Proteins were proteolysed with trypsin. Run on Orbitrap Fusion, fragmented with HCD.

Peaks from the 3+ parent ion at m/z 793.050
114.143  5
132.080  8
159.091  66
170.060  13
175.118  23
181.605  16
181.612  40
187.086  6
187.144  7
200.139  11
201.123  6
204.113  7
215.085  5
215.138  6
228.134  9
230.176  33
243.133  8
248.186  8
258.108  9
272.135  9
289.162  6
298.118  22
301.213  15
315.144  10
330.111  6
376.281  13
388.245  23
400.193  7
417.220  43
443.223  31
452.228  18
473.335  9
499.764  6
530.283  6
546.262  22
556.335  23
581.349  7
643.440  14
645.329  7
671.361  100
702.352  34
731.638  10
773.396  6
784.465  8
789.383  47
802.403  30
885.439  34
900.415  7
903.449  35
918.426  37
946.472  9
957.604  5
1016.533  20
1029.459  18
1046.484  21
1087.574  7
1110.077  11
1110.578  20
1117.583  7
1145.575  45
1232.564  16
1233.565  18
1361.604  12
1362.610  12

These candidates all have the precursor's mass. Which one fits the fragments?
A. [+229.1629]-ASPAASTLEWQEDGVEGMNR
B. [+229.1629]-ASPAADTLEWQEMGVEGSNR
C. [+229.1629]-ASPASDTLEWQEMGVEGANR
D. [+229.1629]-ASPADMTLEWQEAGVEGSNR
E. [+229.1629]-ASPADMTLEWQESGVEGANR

Which one? E, [+229.1629]-ASPADMTLEWQESGVEGANR. Count the b and y ions that match: 5 for A, 5 for B, 9 for C, 15 for D and 17 for E.

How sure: high
Ion assignments:
- y1, 175.118
- y2, 289.162
- y4, 417.220
- y5, 546.262
- y6, 645.329
- y7, 702.352
- y8, 789.383
- y9, 918.426
- y10, 1046.484
- y11, 1232.564
- y12, 1361.604
- b4, 556.335
- b5, 671.361
- b6, 802.403
- b7, 903.449
- b8, 1016.533
- b9, 1145.575
- y2-NH3, 272.135
- y4-NH3, 400.193
- y9-H2O, 900.415
- y10-NH3, 1029.459
- b7-H2O, 885.439
- internal TL-CO, 187.144
- internal TL, 215.138
- internal LE, 243.133
- internal QE, 258.108
- internal WQ, 315.144
- imm W, 159.091
- y11 M+1, 1233.565
- y12 M+1, 1362.610